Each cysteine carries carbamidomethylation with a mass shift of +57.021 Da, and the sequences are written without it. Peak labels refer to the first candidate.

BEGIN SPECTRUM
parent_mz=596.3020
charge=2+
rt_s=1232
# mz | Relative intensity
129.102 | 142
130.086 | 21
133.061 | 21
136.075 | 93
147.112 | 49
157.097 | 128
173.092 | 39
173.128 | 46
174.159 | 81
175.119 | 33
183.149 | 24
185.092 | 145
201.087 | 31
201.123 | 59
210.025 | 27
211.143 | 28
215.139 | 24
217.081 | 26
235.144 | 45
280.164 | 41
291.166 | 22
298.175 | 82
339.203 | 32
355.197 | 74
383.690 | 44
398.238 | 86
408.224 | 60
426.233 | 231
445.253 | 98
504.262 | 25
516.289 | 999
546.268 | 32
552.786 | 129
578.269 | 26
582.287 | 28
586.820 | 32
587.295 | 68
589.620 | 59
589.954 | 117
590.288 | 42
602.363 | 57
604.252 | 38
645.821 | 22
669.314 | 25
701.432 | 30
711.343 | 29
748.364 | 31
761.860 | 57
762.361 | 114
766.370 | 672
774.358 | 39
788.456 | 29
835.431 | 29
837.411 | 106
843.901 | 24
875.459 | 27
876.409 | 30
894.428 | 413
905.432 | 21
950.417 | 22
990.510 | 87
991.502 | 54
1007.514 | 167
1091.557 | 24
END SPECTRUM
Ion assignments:
147.112	y1
291.166	y3
582.287	y6
669.314	y7
766.370	y8
383.690	y8 2+
837.411	y9
894.428	y10
1007.514	y11
504.262	y11 2+
552.786	y12 2+
185.092	b2
298.175	b3
355.197	b4
426.233	b5
129.102	y1-H2O
130.086	y1-NH3
748.364	y8-H2O
280.164	b3-H2O
408.224	b5-H2O
157.097	a2
398.238	a5
587.295	precursor-H2O 2+
183.149	internal PL-CO
211.143	internal PL
339.203	internal PLGA
Leading candidate: SPLGAPSGSFSGK (confidence 0.99)
PTMs: none; Molecular formula: C52H82N14O18; Calculated monoisotopic mass: 1190.5932 Da; Error: -3.1 ppm; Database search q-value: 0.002; From protein: Prospero homeobox protein 1 (Prox1, P48437); Taxon: Mus musculus

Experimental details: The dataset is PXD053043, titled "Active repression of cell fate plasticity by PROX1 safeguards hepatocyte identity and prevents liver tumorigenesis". Sample organism: Mus musculus. Digestion of the proteins employed trypsin. Mass spectrometer: Orbitrap Exploris 480. Fragmentation method: HCD.